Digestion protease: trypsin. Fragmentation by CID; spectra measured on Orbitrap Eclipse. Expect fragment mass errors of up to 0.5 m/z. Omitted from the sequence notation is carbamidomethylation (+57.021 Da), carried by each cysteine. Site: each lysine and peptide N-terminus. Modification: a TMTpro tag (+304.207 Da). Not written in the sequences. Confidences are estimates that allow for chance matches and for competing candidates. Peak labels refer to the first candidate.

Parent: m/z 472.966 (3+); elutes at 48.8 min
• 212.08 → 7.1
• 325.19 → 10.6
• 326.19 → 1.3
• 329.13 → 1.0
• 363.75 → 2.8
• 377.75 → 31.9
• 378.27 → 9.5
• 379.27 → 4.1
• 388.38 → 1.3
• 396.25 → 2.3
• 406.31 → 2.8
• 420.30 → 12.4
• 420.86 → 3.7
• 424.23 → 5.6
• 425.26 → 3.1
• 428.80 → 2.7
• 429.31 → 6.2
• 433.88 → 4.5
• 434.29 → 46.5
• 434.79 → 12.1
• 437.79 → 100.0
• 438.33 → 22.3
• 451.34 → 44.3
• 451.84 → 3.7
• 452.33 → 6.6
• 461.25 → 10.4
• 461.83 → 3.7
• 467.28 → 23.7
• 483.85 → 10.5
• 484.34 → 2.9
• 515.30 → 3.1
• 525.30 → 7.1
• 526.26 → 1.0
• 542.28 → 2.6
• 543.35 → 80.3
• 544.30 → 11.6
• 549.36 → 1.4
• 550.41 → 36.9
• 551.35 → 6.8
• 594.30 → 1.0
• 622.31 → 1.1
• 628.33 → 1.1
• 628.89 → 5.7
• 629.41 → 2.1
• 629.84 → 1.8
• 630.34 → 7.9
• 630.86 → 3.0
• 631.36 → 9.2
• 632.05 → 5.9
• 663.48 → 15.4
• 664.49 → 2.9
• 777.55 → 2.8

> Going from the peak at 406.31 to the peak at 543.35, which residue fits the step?
The spacing of 137.04 matches histidine (H), whose residue mass is 137.06.

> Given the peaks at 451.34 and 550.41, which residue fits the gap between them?
Difference 99.07, in line with valine (V) (residue mass 99.07).

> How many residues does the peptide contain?
7 residues in total.

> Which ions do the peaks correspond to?
* 451.34 = y1
* 550.41 = y2
* 663.48 = y3
* 777.55 = y4
* 437.79 = y5^2
* 406.31 = b1
* 543.35 = b2
* 377.75 = b4^2
* 434.29 = b5^2
* 483.85 = b6^2
* 525.30 = b2-H2O
* 515.30 = a2
* 467.28 = precursor-H2O^3
* 526.26 = b2-H2O isotope
* 544.30 = b2 isotope
* 551.35 = y2 isotope
* 664.49 = y3 isotope

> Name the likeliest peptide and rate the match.
THPNLVK
Probability correct: 99%

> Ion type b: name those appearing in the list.
b1, b2, b4, b5 and b6.